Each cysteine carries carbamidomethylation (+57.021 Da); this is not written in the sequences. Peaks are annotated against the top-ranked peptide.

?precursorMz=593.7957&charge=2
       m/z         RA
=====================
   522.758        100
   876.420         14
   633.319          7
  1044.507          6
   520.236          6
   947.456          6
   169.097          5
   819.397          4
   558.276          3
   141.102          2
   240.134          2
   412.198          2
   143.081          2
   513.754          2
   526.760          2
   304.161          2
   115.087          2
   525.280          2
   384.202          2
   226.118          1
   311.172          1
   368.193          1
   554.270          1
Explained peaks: 304.161 (y2 +ER), 520.236 (y4 +SE), 633.319 (y5 +L), 819.397 (y6 +W), 876.420 (y7 +G), 947.456 (y8 +A), 1044.507 (y9 +P), 522.758 (y9++), 558.276 (y10++ +A), 143.081 (b2 +AA), 240.134 (b3 +P), 311.172 (b4 +A), 368.193 (b5 +G), 554.270 (b6 +W), 513.754 (y9-H2O++), 115.087 (a2), 141.102 (int AP-CO), 169.097 (int AP), 226.118 (int PAG), 412.198 (int PAGW), 525.280 (int PAGWL)
Putative IDs:
- AAPAGWLSEER 99%
Modifications: none
Elemental formula: C52H79N15O17
Monoisotopic mass: 1185.5778 Da
Error: -0.8 ppm
Share of listed intensity explained: 98%
Bond coverage: 8 of 10
Order not fixed by the main ion series: S8-E9, E10-R11

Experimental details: Recorded for this sample: run type: standard. For these spectra the fragmentation method was HCD. The peptides are synthetic standards.